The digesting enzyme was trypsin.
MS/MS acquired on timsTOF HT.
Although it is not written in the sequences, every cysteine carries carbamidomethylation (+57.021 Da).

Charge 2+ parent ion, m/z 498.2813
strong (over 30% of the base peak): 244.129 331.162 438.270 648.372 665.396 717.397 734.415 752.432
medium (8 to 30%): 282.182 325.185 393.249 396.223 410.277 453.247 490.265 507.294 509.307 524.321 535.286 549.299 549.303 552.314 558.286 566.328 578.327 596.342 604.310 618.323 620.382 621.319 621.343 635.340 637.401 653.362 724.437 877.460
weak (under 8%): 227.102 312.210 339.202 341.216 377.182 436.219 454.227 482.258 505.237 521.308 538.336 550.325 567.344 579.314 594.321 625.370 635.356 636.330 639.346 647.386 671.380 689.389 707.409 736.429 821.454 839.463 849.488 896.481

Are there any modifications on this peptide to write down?
Nope.

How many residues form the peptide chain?
The peptide has 10 residues.

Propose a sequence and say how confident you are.
1. VGPALNLSPQ [0.99]

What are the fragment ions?
734.42 -> b8-H2O; 244.13 -> y2; 752.43 -> b8; 331.16 -> y3; 648.37 -> b7-NH3; 438.27 -> b5; 665.40 -> b7; 535.29 -> b6-NH3; 596.34 -> PALNLS internal; 552.31 -> b6; 410.28 -> a5; 396.22 -> PALN internal; 724.44 -> a8; 509.31 -> PALNL internal; 325.19 -> b4; 558.29 -> y5; 653.36 -> y6-H2O; 524.32 -> a6; 282.18 -> PAL internal; 637.40 -> a7; 339.20 -> GPAL internal; 849.49 -> b9; 341.22 -> LNL internal; 821.45 -> y8-H2O; 896.48 -> y9; 647.39 -> b7-H2O; 839.46 -> y8; 227.10 -> y2-NH3; 671.38 -> y6

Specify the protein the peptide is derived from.
Uncharacterized protein (A0A6M4B741, Pseudomonas phage), residues 469 to 478.

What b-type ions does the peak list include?
b4, b5, b6, b7, b8 and b9.

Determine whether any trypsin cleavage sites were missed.
Zero missed sites.

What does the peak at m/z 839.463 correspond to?
The ion observed at m/z 839.463 is y8. It represents the last 8 residues (PALNLSPQ), charge 1+.